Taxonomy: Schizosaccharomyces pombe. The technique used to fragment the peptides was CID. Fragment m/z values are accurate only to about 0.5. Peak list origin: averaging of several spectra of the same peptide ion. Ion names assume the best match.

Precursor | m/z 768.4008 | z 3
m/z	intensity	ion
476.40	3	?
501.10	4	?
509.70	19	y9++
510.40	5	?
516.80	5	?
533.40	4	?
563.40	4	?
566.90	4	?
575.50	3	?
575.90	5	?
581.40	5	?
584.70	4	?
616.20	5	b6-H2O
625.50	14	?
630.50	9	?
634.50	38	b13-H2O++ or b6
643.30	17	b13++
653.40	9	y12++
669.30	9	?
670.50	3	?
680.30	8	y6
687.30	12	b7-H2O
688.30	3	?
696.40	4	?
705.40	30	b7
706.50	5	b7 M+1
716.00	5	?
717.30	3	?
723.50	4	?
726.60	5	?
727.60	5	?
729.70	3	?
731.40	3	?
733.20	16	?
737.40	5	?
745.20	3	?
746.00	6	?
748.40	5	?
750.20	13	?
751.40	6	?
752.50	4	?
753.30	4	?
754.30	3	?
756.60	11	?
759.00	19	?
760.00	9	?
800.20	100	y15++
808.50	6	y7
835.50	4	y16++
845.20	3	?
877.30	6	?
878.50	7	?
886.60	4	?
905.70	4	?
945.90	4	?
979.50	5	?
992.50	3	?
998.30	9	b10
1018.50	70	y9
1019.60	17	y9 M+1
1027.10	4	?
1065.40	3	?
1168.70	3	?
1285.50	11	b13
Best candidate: STSQETAPPVSTVPIQFGSITR, 0.90
Molecular formula: C100H163N27O35
Intensity explained: 58%
Backbone bonds with an ion: 6 of 21
Organism: Schizosaccharomyces pombe
Order not shown by the fragments: S1-T6, P8-V10, S11-V13, P14-I15, F17-R22